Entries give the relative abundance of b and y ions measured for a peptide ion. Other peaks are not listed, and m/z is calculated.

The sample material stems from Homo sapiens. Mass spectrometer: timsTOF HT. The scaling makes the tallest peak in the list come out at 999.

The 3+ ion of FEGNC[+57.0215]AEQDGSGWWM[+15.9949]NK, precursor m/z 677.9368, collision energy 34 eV
334.140 999 b(3)
594.270 915 y(4)
608.213 988 b(5)
679.250 347 b(6)
780.350 505 y(5)
808.293 463 b(7)
837.371 305 y(6)
924.403 641 y(7)
981.425 473 y(8)
1096.452 452 y(9)
1224.510 452 y(10)

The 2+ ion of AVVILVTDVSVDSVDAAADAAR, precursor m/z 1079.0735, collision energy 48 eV
270.181 666 b(3)
317.193 410 y(3)
383.265 999 b(4)
432.220 557 y(4)
496.349 397 b(5)
503.257 211 y(5)
574.294 384 y(6)
595.418 659 b(6)
645.331 371 y(7)
696.465 340 b(7)
760.358 269 y(8)
811.492 320 b(8)
859.427 179 y(9)
910.561 333 b(9)
946.459 250 y(10)
997.593 480 b(10)
1061.486 301 y(11)
1160.554 359 y(12)
1247.586 589 y(13)
1461.682 346 y(15)
1562.729 199 y(16)

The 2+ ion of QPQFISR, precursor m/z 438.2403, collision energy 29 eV
262.151 343 y(2)
354.177 343 b(3)
375.235 591 y(3)
522.303 999 y(4)
650.362 969 y(5)
701.362 189 b(6)
747.415 319 y(6)

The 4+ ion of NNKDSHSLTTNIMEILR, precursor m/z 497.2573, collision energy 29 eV
348.657 183 b(6)^2
357.188 231 b(3)
392.173 299 b(7)^2
401.287 856 y(3)
448.715 402 b(8)^2
472.215 275 b(4)
499.239 494 b(9)^2
530.330 283 y(4)
606.784 418 b(11)^2
661.370 999 y(5)
663.326 195 b(12)^2
793.367 239 b(14)^2

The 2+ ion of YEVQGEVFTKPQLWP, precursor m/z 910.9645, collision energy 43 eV
293.113 420 b(2)
302.150 440 y(2)
392.182 999 b(3)
520.240 460 b(4)
577.262 599 b(5)
640.345 370 y(5)
706.304 509 b(6)
768.440 539 y(6)
805.373 959 b(7)
869.488 430 y(7)
952.441 350 b(8)
1016.556 619 y(8)
1053.489 579 b(9)
1115.625 659 y(9)
1181.584 350 b(10)
1244.667 789 y(10)
1301.689 330 y(11)
1429.747 390 y(12)
1519.779 569 b(13)
1528.816 460 y(13)

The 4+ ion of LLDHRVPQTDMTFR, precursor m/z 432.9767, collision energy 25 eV
322.187 999 y(2)
367.719 539 b(6)^2
423.235 617 y(3)
479.261 382 b(4)
480.275 773 b(8)^2
530.799 556 b(9)^2
554.276 460 y(4)
588.312 530 b(10)^2
635.362 582 b(5)
653.832 382 b(11)^2
669.302 295 y(5)
734.431 400 b(6)

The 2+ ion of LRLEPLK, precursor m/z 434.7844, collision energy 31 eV
260.197 40 y(2)
270.192 109 b(2)
357.250 34 y(3)
383.277 44 b(3)
486.292 40 y(4)
512.319 999 b(4)
599.376 30 y(5)
609.372 140 b(5)
722.456 84 b(6)
755.477 20 y(6)

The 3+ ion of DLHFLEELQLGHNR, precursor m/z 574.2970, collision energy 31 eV
242.125 92 y(4)^2
289.162 67 y(2)
298.667 101 y(5)^2
362.696 113 y(6)^2
366.177 542 b(3)
378.190 110 b(6)^2
419.238 103 y(7)^2
426.221 155 y(3)
442.711 93 b(7)^2
483.242 999 y(4)
483.759 133 y(8)^2
499.253 122 b(8)^2
513.246 239 b(4)
548.281 112 y(9)^2
563.282 84 b(9)^2
596.326 865 y(5)
604.823 227 y(10)^2
619.824 75 b(10)^2
626.330 283 b(5)
678.357 288 y(11)^2
724.385 654 y(6)
746.886 131 y(12)^2
755.372 184 b(6)
803.428 36 y(13)^2
837.469 149 y(7)
884.415 578 b(7)
966.512 120 y(8)
997.499 208 b(8)
1095.554 63 y(9)
1125.557 139 b(9)
1208.638 53 y(10)
1238.642 64 b(10)
1295.663 54 b(11)
1355.707 50 y(11)

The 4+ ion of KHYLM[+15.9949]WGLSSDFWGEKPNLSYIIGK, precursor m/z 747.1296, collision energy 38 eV
266.161 252 b(2)
317.218 335 y(3)
345.176 296 b(5)^2
429.224 340 b(3)
430.302 252 y(4)
438.215 258 b(6)^2
466.726 626 b(7)^2
502.792 533 y(9)^2
523.268 401 b(8)^2
542.309 296 b(4)
566.784 483 b(9)^2
566.840 494 y(10)^2
593.366 318 y(5)
610.300 543 b(10)^2
659.872 999 y(12)^2
667.814 423 b(11)^2
680.398 368 y(6)
689.344 505 b(5)
741.348 620 b(12)^2
752.912 642 y(13)^2
793.482 154 y(7)
826.446 478 y(14)^2
834.387 296 b(13)^2
862.898 302 b(14)^2
875.423 571 b(6)
883.959 862 y(15)^2
907.525 154 y(8)
927.475 307 y(16)^2
932.445 318 b(7)
970.991 203 y(17)^2
991.467 494 b(16)^2
1004.578 521 y(9)
1027.533 357 y(18)^2
1045.529 252 b(8)
1056.044 214 y(19)^2
1132.561 467 b(9)
1132.672 384 y(10)
1149.084 527 y(20)^2
1153.557 274 b(19)^2
1261.715 302 y(11)
1278.604 445 b(21)^2
1279.143 340 y(22)^2
1318.737 252 y(12)
1334.620 307 b(11)
1335.146 230 b(22)^2

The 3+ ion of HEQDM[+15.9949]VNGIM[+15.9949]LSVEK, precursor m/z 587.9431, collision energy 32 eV
276.155 343 y(2)
418.233 549 y(7)^2
462.256 854 y(4)
464.185 511 b(8)^2
510.194 526 b(4)
657.230 999 b(5)
722.375 656 y(6)
756.298 267 b(6)
892.481 267 y(8)
927.362 587 b(8)
1006.524 252 y(9)
1040.447 183 b(9)